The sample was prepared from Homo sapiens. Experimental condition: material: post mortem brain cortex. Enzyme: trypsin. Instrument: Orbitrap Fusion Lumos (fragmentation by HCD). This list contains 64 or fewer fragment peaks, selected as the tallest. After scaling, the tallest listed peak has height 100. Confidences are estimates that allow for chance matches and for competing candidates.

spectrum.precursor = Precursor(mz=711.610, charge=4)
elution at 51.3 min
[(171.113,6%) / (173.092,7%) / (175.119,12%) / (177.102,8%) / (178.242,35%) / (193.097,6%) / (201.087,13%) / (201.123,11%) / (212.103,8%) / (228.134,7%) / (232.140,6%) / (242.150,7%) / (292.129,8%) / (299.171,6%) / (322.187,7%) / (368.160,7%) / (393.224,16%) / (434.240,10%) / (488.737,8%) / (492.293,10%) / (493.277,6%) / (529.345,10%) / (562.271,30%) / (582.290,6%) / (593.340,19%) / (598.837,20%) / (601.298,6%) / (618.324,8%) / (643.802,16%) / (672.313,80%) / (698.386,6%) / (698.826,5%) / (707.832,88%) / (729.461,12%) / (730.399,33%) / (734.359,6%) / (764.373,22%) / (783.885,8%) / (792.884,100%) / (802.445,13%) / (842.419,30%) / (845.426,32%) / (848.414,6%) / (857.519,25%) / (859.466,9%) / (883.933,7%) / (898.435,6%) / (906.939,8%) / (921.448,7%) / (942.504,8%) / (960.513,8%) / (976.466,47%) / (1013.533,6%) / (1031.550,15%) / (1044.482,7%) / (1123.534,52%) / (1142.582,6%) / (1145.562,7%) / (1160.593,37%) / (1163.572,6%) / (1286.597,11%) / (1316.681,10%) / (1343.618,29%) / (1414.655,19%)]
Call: FKDLNLAGTAEVGLAGYFMDHTVAFR - firm
Modifications: none | Elemental formula: C130H195N33O37S | Calculated mass: 2842.4112 Da | Intensity explained: 81% | Protein match: Serine--tRNA ligase, mitochondrial (SARS2, Q9NP81) | Taxon: Homo sapiens | Stretches of unproven order: F1-N5, L6-A7
What each peak is: 171.113 int. GL | 173.092 int. TA | 175.119 y1 | 201.087 int. AE | 201.123 int. TV | 228.134 int. LN | 242.150 int. LAG | 292.129 int. AGY | 299.171 int. NLA | 322.187 y2 | 368.160 int. GYF | 393.224 y3 | 488.737 y8++ | 492.293 y4 | 562.271 y9++ | 593.340 y5 | 601.298 b5-NH3 | 618.324 b5 | 643.802 y10++ | 672.313 y11++ | 698.826 y12-H2O++ | 707.832 y12++ | 730.399 y6 | 764.373 y13++ | 783.885 y14-H2O++ | 792.884 y14++ | 802.445 b7 | 842.419 y15++ | 845.426 y7 | 859.466 b8 | 906.939 y16++ | 942.504 b9-H2O | 960.513 b9 | 976.466 y8 | 1013.533 b10-H2O | 1031.550 b10 | 1123.534 y9 | 1142.582 b11-H2O | 1160.593 b11 | 1286.597 y10 | 1316.681 b13 | 1343.618 y11 | 1414.655 y12